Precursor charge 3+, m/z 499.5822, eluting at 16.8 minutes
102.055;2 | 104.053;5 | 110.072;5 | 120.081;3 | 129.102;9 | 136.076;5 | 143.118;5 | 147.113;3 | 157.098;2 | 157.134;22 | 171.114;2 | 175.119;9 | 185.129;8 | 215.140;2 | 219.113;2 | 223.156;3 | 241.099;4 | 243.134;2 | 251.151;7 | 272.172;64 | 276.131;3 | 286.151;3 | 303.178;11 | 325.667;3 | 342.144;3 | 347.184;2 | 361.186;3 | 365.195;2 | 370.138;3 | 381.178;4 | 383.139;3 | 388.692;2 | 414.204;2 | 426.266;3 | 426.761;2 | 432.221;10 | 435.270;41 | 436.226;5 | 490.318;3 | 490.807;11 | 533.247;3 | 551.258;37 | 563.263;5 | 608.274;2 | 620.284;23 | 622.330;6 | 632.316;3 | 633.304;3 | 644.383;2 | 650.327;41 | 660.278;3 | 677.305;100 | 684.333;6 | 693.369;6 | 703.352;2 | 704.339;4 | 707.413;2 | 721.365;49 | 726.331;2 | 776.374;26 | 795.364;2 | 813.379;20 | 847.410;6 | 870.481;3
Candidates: {"HLNADVAVGGMEQR": 0.99}
PTMs: none
Molecular formula: C61H101N21O21S
Calculated monoisotopic mass: 1495.7202 Da
Share of listed intensity explained: 63%
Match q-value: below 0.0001
Order not fixed by the main ion series: H1-L2, A4-D5
Peak annotations:
102.055;2 Imm-E | 104.053;5 Imm-M | 110.072;5 Imm-H | 120.081;3 none | 129.102;9 internal-VG-CO | 136.076;5 none | 143.118;5 internal-VA-CO | 147.113;3 none | 157.098;2 internal-VG | 157.134;22 none | 171.114;2 internal-VA | 175.119;9 y1 | 185.129;8 none | 215.140;2 none | 219.113;2 none | 223.156;3 a2 | 241.099;4 none | 243.134;2 none | 251.151;7 b2 | 272.172;64 none | 276.131;3 b5++ | 286.151;3 y2-NH3 | 303.178;11 y2 | 325.667;3 b6++ | 342.144;3 none | 347.184;2 b3-H2O | 361.186;3 b7++ | 365.195;2 b3 | 370.138;3 none | 381.178;4 none | 383.139;3 none | 388.692;2 y7++ | 414.204;2 none | 426.266;3 none | 426.761;2 none | 432.221;10 y3 | 435.270;41 none | 436.226;5 none | 490.318;3 none | 490.807;11 none | 533.247;3 b5-H2O | 551.258;37 b5 | 563.263;5 y4 | 608.274;2 none | 620.284;23 y5 | 622.330;6 a6 | 632.316;3 b6-H2O | 633.304;3 b6-NH3 | 644.383;2 none | 650.327;41 b6 | 660.278;3 y6-NH3 | 677.305;100 y6 | 684.333;6 none | 693.369;6 a7 | 703.352;2 b7-H2O | 704.339;4 b7-NH3 | 707.413;2 none | 721.365;49 b7 | 726.331;2 none | 776.374;26 y7 | 795.364;2 none | 813.379;20 none | 847.410;6 y8 | 870.481;3 none

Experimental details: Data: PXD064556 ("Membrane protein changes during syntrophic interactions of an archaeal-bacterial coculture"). The study covers Nitratidesulfovibrio vulgaris str. Hildenborough and Methanococcus maripaludis S2. Recorded for this sample: treatment: monoculture; material: whole cells; medium: CCMA medium, anaerobic, 37 °C; time: stationary phase. Proteolysis: trypsin. Mass spectrometer Orbitrap Exploris 480, fragmentation HCD.